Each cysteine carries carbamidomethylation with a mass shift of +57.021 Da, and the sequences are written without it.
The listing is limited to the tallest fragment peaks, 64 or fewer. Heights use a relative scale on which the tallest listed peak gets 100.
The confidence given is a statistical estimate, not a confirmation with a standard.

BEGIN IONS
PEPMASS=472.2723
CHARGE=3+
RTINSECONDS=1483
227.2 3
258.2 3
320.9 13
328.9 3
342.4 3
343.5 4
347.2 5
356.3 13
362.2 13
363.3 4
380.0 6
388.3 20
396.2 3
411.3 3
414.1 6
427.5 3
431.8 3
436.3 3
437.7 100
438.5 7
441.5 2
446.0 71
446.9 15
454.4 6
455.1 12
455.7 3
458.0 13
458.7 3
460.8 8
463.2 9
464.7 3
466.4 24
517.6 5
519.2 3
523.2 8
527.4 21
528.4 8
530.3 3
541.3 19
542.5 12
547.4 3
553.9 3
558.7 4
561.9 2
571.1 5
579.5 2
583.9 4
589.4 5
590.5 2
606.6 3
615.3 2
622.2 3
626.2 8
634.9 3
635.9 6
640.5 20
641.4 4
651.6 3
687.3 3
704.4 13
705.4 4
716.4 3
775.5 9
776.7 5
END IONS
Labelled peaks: 320.9 (b6 2+), 356.3 (b7 2+), 362.2 (y3), 363.3 (y3 isotope), 388.3 (y7 2+), 437.7 (y8 2+), 466.4 (precursor-H2O 3+), 527.4 (b10 2+), 541.3 (b5), 589.4 (y5), 590.5 (y5 isotope), 634.9 (b12 2+), 640.5 (b6), 641.4 (b6 isotope), 704.4 (y6), 705.4 (y6 isotope), 775.5 (y7), 776.7 (y7 isotope)
Peptide call: RLVTAVADNLSQK
Posterior probability: 0.99
Modifications: none
Mass error: +0.8 ppm
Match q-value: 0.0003
Precursor neutral mass: 1413.795 Da
Residues the ladder does not order: R1-A5, N9-L10, S11-Q12

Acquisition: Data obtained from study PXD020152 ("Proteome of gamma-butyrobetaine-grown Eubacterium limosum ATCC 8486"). The sample is from Eubacterium limosum. Digestion: trypsin. Data acquired on Orbitrap Fusion. MS2 resolution: low (0.5 m/z tolerance).